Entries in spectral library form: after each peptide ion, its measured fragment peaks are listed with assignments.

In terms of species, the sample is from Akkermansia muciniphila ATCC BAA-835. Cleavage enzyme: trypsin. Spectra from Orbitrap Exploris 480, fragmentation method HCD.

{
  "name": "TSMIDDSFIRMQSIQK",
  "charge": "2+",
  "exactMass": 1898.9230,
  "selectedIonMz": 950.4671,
  "moz": [101.071, 104.053, 105.611, 105.667, 129.102, 130.086, 147.113, 161.092, 175.118, 189.087, 217.136, 239.151, 240.134, 257.161, 258.144, 260.140, 275.171, 288.134, 302.117, 320.127, 360.159, 388.256, 405.217, 433.213, 475.287, 548.239, 603.346, 619.341, 676.854, 734.380, 748.338, 756.848, 790.908, 806.928, 856.432, 856.933, 890.490, 899.949, 928.456, 933.457, 941.469, 941.967, 1003.577, 1150.638, 1166.555, 1193.569, 1237.673, 1297.588, 1303.641, 1304.612, 1321.621, 1352.702, 1402.709, 1425.655, 1450.698, 1467.728, 1484.754, 1512.681, 1580.806, 1597.779, 1625.772, 1626.766, 1753.842, 1754.809],
  "rel_int": [28, 95, 25, 29, 95, 29, 55, 23, 13, 48, 17, 14, 22, 63, 99, 15, 78, 21, 100, 80, 14, 23, 19, 19, 51, 14, 14, 39, 42, 37, 17, 14, 29, 13, 35, 47, 52, 22, 70, 16, 52, 95, 29, 27, 23, 14, 62, 15, 25, 15, 14, 41, 18, 32, 20, 80, 32, 26, 28, 34, 48, 60, 15, 19],
  "ion": ["Imm-Q", "Imm-M", "", "", "y1-H2O+", "y1-NH3+", "y1+", "a2+", "", "b2+", "", "", "", "y2-H2O+", "y2-NH3+", "", "y2+", "", "b3-H2O+", "b3+", "int. MID", "y3+", "a4+", "b4+", "y4+", "b5+", "y5+", "y10++", "y11++", "y6+", "b13-NH3++", "b13++", "y13++", "", "y14++", "y14++ isotope", "y7+", "y15++", "", "", "p-H2O++", "p-NH3++", "y8+", "y9+", "b10+", "", "y10+", "b11+", "", "", "", "y11+", "", "b12+", "y12-NH3+", "y12+", "", "b13+", "y13+", "a14+", "b14+", "b14+ isotope", "b15+", ""]
}
P(correct): 99%